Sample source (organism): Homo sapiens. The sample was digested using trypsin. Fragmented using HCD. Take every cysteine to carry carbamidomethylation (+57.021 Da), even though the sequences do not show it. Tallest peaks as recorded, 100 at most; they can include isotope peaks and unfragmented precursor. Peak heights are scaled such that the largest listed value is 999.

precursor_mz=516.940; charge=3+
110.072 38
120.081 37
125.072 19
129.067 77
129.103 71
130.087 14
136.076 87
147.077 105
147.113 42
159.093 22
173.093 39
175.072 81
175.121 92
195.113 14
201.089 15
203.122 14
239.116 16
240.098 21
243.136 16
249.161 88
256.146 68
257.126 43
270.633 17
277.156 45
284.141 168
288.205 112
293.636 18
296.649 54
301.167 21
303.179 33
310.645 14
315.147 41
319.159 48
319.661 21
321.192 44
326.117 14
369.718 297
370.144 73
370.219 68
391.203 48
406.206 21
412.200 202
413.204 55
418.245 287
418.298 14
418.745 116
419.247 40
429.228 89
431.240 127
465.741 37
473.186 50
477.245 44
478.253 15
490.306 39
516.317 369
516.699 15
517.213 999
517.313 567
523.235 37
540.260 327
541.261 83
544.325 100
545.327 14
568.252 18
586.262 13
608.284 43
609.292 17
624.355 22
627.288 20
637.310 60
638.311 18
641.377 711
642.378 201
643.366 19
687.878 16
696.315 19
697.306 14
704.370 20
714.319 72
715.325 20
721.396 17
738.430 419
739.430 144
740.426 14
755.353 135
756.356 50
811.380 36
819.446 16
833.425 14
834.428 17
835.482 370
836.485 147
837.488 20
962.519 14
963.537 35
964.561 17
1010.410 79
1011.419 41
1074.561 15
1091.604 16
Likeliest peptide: SSPWQQPPPLQQR
Assignment confidence: 0.99
Close rivals: none found
Modifications: none
Chemical formula: C69H105N21O20
Share of listed intensity explained: 55%
Backbone bonds with an ion: 10 of 12
Source protein: Chondroitin sulfate synthase 3 (CHSY3, Q70JA7)
Stretches of unproven order: P3-W4
Ion assignments: y1 (175.121) | y2 (303.179) | y3 (431.240) | y4 (544.325) | y5 (641.377) | y5^2 (321.192) | y6 (738.430) | y6^2 (369.718) | y7 (835.482) | y7^2 (418.245) | y8 (963.537) | y9 (1091.604) | y11^2 (687.878) | b2 (175.072) | b5 (586.262) | b6 (714.319) | b7 (811.380) | y5-NH3 (624.355) | y6-NH3 (721.396) | b5-H2O (568.252) | b6-H2O (696.315) | b6-NH3 (697.306) | a2 (147.077) | internal-PP (195.113) | internal-PW-CO (256.146) | internal-QQ (257.126) | internal-PW (284.141) | internal-WQ (315.147) | internal-PWQ (412.200) | internal-PWQQ (540.260) | internal-PWQQP (637.310) | W immonium (159.093) | y6^2 iso1 (370.219) | internal-PWQ iso1 (413.204) | y7^2 iso1 (418.745) | y7^2 iso2 (419.247) | internal-PWQQ iso1 (541.261) | y4 iso1 (545.327) | internal-PWQQP iso1 (638.311) | y5 iso1 (642.378) | b6 iso1 (715.325) | y6 iso1 (739.430) | y7 iso1 (836.485) | y7 iso2 (837.488)